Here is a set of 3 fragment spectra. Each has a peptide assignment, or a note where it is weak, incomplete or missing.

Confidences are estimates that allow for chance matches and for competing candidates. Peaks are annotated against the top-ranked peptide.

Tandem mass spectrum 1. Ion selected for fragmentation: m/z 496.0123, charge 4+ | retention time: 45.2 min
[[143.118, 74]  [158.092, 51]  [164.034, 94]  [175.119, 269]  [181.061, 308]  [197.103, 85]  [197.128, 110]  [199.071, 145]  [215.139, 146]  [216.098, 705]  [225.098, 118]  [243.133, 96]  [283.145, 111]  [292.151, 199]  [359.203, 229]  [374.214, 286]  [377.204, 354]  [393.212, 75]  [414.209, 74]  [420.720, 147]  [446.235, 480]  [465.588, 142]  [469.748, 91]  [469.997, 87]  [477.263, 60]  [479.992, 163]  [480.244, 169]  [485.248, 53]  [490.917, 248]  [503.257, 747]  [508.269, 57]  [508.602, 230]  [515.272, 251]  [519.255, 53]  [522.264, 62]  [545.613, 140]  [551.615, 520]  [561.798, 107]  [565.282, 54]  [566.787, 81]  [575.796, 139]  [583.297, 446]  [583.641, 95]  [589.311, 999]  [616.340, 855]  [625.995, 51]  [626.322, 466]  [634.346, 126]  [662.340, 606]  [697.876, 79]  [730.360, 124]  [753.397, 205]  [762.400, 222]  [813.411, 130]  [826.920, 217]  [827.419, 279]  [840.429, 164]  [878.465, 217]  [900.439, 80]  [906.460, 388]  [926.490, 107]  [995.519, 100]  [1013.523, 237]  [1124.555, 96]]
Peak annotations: 175.12 -> y1 +R, 374.21 -> y3 +AQ, 503.26 -> y4 +Q(deam), 616.34 -> y5 +L, 753.40 -> y6 +H, 377.20 -> y6++, 840.43 -> y7 +S, 420.72 -> y7++, 477.26 -> y8++ +L, 697.88 -> y12++, 465.59 -> y12+++, 762.40 -> y13++ +E, 508.60 -> y13+++, 826.92 -> y14++ +E, 551.62 -> y14+++, 589.31 -> y15+++ +L, 216.10 -> b2 +SQ, 158.09 -> y1-NH3, 485.25 -> y4-H2O, 199.07 -> b2-NH3, 1124.56 -> b10-NH3, 197.10 -> SH-CO internal, 215.14 -> LE-CO internal, 225.10 -> SH internal, 243.13 -> LE internal, 827.42 -> y14++ isotope
Call: SQLEEGREVLSHLQ(deam)AQR
P(correct): 0.95
Explained intensity: 52% | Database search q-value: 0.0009 | From protein: Filensin (BFSP1, Q12934) | Neutral mass: 1980.020 Da | Stretches of unproven order: S1-Q2, G6-V9, A15-Q16

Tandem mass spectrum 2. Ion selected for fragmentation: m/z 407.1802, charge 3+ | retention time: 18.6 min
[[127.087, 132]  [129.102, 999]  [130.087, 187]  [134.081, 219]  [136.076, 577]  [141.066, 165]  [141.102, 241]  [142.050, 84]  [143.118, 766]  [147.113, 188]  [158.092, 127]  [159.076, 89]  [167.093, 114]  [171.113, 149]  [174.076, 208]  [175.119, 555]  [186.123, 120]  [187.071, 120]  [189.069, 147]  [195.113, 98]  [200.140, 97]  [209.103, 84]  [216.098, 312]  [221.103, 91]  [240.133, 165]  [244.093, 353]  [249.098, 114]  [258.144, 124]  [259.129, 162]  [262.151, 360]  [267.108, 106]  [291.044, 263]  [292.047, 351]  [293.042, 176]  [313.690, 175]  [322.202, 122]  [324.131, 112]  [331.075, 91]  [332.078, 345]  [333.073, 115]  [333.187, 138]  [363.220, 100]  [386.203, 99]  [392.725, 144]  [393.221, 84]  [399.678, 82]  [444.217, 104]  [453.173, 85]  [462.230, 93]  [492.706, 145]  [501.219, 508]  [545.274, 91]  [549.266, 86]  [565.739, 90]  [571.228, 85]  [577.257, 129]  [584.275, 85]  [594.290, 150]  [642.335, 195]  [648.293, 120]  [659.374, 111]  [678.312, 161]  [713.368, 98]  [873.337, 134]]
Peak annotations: 258.14 -> b2 +KE, 386.20 -> b3 +Q, 549.27 -> b4 +Y, 678.31 -> b5 +E, 501.22 -> b8++ +HAD, 565.74 -> b9++ +E, 240.13 -> b2-H2O, 399.68 -> b6-NH3++, 492.71 -> b8-NH3++, 136.08 -> Imm-Y
Call: KEQYEHADEA
P(correct): 0.99
Explained intensity: 17% | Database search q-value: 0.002 | From protein: Filensin (BFSP1, Q12934) | Neutral mass: 1218.519 Da | Stretches of unproven order: K1-E2, H6-D8

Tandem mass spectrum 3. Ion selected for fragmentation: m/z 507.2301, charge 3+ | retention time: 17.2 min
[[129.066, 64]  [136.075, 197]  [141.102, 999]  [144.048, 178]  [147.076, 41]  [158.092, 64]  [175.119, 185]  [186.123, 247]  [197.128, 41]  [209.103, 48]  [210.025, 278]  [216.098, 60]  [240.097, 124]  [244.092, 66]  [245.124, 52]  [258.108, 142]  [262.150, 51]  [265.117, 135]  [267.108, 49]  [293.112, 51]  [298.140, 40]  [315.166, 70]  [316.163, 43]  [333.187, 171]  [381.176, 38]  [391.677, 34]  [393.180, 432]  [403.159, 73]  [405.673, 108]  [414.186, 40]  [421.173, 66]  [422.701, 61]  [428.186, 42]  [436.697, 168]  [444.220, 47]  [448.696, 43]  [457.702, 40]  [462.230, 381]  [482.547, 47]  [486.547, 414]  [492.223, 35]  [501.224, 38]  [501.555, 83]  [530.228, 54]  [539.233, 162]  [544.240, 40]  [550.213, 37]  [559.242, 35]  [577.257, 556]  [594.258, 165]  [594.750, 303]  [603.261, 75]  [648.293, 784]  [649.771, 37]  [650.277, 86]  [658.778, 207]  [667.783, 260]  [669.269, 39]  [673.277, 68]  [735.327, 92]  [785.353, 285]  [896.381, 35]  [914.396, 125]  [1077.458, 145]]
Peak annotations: 175.12 -> y1 +R, 262.15 -> y2 +S, 333.19 -> y3 +A, 462.23 -> y4 +E, 577.26 -> y5 +D, 648.29 -> y6 +A, 785.35 -> y7 +H, 393.18 -> y7++, 914.40 -> y8 +E, 457.70 -> y8++, 1077.46 -> y9 +Y, 539.23 -> y9++, 603.26 -> y10++ +Q, 667.78 -> y11++ +E, 186.12 -> b1 +(cam)-K, 315.17 -> b2 +E, 735.33 -> b5 +QYE, 436.70 -> b6++ +H, 158.09 -> y1-NH3, 245.12 -> y2-NH3, 316.16 -> y3-NH3, 444.22 -> y4-H2O, 559.24 -> y5-H2O, 896.38 -> y8-H2O, 448.70 -> y8-H2O++, 530.23 -> y9-H2O++, 594.75 -> y10-NH3++, 658.78 -> y11-H2O++, 298.14 -> b2-NH3, 428.19 -> b6-NH3++, 501.22 -> precursor-H2O+++, 501.56 -> precursor-NH3+++, 209.10 -> HA internal, 240.10 -> EQ-H2O internal, 258.11 -> EQ internal, 265.12 -> YE-CO internal, 267.11 -> EH internal, 293.11 -> YE internal, 403.16 -> EQY-H2O internal, 421.17 -> EQY internal, 550.21 -> EQYE internal, 136.08 -> Imm-Y
Call: (cam)-KEQYEHADEASR
P(correct): 0.80
Could also be: K(cam)EQYEHADEASR, probability 0.10
The peaks do not settle the modification site.
From protein: Filensin (BFSP1, Q12934) | Neutral mass: 1518.668 Da

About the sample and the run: The sample was obtained from Homo sapiens. Protein cleavage by trypsin. Acquired on Q Exactive with HCD.